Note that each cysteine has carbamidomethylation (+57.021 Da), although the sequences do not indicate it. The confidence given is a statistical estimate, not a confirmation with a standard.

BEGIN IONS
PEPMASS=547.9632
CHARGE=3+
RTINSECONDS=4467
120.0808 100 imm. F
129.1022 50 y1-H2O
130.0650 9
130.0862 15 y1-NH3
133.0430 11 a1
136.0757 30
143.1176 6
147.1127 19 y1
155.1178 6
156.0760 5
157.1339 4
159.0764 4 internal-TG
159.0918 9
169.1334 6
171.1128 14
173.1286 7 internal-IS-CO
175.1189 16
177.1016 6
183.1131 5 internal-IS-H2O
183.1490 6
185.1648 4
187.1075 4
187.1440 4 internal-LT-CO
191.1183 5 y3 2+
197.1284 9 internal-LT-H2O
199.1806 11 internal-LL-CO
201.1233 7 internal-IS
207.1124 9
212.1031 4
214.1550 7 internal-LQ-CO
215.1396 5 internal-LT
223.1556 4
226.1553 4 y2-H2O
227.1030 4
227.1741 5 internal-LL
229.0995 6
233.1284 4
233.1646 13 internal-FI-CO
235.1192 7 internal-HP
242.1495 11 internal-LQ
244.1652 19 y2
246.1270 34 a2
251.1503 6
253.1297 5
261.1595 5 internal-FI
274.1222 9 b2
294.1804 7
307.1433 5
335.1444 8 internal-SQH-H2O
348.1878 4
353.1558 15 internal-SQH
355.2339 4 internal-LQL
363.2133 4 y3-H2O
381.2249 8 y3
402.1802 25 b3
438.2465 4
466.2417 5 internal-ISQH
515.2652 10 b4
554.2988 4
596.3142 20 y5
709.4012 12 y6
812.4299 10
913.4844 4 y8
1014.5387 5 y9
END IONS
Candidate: CLQLLTGFISQHPK [0.99]
Modified residues: only the fixed ones | Chemical formula: C74H120N20O20S | Monoisotopic mass: 1640.8708 Da | Protein match: Cyclic nucleotide-binding protein (TDE_2617, Q73JF8) | Observed mass: 1640.868 Da | Order not shown by the fragments: C1-L2, G7-F8, S10-Q11

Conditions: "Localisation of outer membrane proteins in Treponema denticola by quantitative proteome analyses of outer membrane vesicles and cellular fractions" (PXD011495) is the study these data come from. The sample was prepared from Treponema denticola ATCC 35405. Sample conditions: strain: ATCC 35405. Digested with trypsin. Source instrument: Q Exactive.